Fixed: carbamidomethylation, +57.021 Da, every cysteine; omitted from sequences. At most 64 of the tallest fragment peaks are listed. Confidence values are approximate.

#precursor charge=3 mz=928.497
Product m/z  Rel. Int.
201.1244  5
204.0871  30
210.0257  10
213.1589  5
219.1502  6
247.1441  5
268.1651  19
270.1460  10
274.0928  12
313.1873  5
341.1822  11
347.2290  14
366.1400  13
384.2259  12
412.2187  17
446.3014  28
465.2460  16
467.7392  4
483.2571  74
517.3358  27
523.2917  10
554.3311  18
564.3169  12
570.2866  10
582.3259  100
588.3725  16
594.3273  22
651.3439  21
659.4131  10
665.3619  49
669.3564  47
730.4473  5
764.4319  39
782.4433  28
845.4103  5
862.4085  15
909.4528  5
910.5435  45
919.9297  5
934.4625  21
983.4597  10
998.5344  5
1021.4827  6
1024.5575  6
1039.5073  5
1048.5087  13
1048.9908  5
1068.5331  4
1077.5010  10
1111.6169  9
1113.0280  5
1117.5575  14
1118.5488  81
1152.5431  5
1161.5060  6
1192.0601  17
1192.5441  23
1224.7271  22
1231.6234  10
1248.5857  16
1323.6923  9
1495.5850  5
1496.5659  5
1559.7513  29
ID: LSSPAVITDKVIPACLPSPN(+0.98)YVVADR
Probability correct: 0.75
Other contenders: anything else (prob. 0.25)
Identified fragments:
1118.5488  y10
1559.7513  y14
1224.7271  b12
934.4625  y8
270.1460  b3-H2O
1231.6234  y11
1111.6169  b11
1021.4827  y9
201.1244  b2
467.7392  y8²⁺

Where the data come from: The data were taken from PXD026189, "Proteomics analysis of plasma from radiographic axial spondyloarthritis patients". The sample originates from Homo sapiens. Conditions of this sample: material: depleted plasma; treatment: adalimumab; clinical group: axial spondyloarthritis, non-responder. The protease here was trypsin. MS used: Q Exactive HF.